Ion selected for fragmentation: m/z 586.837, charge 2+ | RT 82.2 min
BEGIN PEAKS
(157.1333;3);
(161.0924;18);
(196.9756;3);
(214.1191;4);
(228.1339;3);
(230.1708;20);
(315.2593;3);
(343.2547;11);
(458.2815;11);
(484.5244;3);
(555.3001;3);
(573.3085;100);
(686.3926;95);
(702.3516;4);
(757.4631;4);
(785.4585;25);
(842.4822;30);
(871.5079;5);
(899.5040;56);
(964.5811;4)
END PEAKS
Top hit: (+229.16)-IDDLVGGLAA
Estimated probability: 99%
Modifications: a TMT 6/10/11-plex tag on the N-terminus | Calculated mass: 1171.6651 Da | Intensity explained: 96% | Backbone bonds with an ion: 8 of 9 | Peptide ends: one end was not made by the enzyme
Peak labels:
y2 161.0924
b1 343.2547
b2 458.2815
b3 573.3085
b4 686.3926
b5 785.4585
b6 842.4822
b7 899.5040
b3-H2O 555.3001
a1 315.2593
a5 757.4631
a7 871.5079
internal-VGG 214.1191
internal-GGL 228.1339
intact tag 230.1708

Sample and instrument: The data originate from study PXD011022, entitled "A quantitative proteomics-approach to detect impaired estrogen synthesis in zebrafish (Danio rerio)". Sampled organism(s): Danio rerio. Conditions of this sample: material: liver; time: 21 days exposure. Protein digestion was performed with trypsin. Run on Q Exactive.